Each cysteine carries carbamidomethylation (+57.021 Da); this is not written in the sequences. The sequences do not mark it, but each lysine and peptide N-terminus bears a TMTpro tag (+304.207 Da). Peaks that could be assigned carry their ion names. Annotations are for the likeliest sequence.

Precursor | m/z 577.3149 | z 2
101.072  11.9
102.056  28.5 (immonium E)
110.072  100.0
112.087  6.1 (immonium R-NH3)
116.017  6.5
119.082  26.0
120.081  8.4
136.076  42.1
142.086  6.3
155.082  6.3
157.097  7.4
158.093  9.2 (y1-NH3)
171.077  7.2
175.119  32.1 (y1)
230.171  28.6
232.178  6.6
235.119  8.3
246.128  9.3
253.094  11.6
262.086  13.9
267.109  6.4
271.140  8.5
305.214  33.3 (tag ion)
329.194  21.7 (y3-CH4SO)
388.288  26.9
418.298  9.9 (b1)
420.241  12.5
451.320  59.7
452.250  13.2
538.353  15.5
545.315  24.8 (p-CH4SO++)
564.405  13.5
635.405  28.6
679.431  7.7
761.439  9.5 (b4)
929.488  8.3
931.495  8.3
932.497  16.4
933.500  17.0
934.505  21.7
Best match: IVEDM[Oxidation]AR
Conf.: 0.90
Chemical formula: C42[13C]7H85N11[15N]2O16S
Monoisotopic mass: 1152.6133 Da
Error: +1.6 ppm
Intensity explained: 24%
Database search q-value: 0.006

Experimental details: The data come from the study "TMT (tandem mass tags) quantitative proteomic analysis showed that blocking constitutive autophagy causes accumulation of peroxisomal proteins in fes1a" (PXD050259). Organism: Arabidopsis thaliana. Sample conditions: material: seedlings; medium: MS solid medium. Digestion enzyme: trypsin. The instrument in this experiment was Q Exactive HF; ions were fragmented by HCD.